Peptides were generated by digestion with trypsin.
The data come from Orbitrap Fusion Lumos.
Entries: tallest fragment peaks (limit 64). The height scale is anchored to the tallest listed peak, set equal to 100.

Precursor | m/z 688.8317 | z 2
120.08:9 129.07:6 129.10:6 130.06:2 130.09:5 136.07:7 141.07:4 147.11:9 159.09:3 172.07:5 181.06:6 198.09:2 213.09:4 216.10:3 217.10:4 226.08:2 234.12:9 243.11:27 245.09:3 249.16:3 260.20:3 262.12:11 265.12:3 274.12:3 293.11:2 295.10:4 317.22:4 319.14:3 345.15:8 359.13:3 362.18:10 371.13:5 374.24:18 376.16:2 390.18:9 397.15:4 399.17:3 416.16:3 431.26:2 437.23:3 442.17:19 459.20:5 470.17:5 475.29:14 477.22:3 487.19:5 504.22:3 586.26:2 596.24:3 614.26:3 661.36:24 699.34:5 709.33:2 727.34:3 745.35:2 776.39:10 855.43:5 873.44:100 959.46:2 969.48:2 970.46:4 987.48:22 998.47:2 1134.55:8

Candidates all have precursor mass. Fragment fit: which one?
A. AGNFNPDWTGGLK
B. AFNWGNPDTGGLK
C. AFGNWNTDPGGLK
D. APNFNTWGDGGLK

Candidate A. Matched b and y ions stand at 15 for A, 5 for B, 6 for C and 4 for D.

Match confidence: secure, 99%
Fragment ions: 147.11 (y1 +K) | 260.20 (y2 +L) | 317.22 (y3 +G) | 374.24 (y4 +G) | 475.29 (y5 +T) | 661.36 (y6 +W) | 776.39 (y7 +D) | 873.44 (y8 +P) | 437.23 (y8 2+) | 987.48 (y9 +N) | 1134.55 (y10 +F) | 129.07 (b2 +AG) | 243.11 (b3 +N) | 390.18 (b4 +F) | 504.22 (b5 +N) | 129.10 (y1-H2O) | 130.09 (y1-NH3) | 855.43 (y8-H2O) | 969.48 (y9-H2O) | 970.46 (y9-NH3) | 226.08 (b3-NH3) | 487.19 (b5-NH3) | 362.18 (a4) | 172.07 (GN internal) | 198.09 (TGG-H2O internal) | 213.09 (PD internal) | 216.10 (TGG internal) | 234.12 (NF-CO internal) | 262.12 (NF internal) | 319.14 (GNF internal) | 345.15 (WTG internal) | 376.16 (NFN internal) | 399.17 (PDW internal) | 614.26 (PDWTGG internal) | 120.08 (Imm-F) | 159.09 (Imm-W)